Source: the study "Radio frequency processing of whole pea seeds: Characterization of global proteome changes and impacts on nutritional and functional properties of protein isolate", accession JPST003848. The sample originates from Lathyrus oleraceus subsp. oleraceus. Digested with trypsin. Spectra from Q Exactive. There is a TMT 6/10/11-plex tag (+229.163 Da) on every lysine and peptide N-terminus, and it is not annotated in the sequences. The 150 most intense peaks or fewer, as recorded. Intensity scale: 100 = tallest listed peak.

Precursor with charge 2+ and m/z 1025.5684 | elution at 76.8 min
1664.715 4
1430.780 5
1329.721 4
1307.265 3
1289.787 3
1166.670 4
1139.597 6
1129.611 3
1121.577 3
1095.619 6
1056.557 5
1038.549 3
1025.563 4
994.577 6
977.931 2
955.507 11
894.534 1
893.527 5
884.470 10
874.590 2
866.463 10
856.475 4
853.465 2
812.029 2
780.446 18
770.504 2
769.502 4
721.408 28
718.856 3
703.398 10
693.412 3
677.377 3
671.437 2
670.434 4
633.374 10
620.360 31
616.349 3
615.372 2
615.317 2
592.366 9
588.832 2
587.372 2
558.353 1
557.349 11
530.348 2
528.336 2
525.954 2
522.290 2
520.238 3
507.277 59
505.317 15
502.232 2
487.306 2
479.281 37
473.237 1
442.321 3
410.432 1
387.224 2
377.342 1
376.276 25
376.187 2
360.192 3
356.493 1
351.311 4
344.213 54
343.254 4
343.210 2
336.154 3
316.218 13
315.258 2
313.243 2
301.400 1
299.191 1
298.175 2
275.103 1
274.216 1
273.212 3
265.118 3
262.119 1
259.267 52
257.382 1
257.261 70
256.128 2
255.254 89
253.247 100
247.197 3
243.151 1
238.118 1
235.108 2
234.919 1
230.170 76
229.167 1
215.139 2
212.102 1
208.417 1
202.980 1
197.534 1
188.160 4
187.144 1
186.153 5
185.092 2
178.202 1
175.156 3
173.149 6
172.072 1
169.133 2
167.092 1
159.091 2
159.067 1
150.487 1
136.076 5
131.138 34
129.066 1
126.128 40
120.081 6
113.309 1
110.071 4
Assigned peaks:
y(1) +K	376.276
y(2) +E	505.317
y(3) +Q	633.374
y(4) +F	780.446
y(5) +L	893.527
y(6) +T	994.577
y(7) +T	1095.619
y(8) +A	1166.670
y(9) +Y	1329.721
y(10) +T	1430.780
b(1) +N	344.213
b(2) +Y	507.277
b(3) +I	620.360
b(4) +T	721.408
b(5) +Y	884.470
b(6) +A	955.507
b(7) +T	1056.557
y(2)-H2O	487.306
y(3)-H2O	615.372
y(3)-NH3	616.349
b(4)-H2O	703.398
b(5)-H2O	866.463
b(7)-H2O	1038.549
b(8)-H2O	1139.597
a(1)	316.218
a(2)	479.281
a(3)	592.366
a(4)	693.412
a(5)	856.475
p++	1025.563
int IT-CO	187.144
int IT	215.139
int YA	235.108
int TY	265.118
int TYA	336.154
int ATTL	387.224
imm F	120.081
imm Y	136.076
cleaved tag	230.170
reporter	126.128
reporter	131.138
y(5) M+1	894.534
Candidates, best first:
1. NYITYATTLFQEK: firm
Calculated monoisotopic mass: 2049.1188 Da | Mass error: +1.7 ppm | Order not fixed by the main ion series: none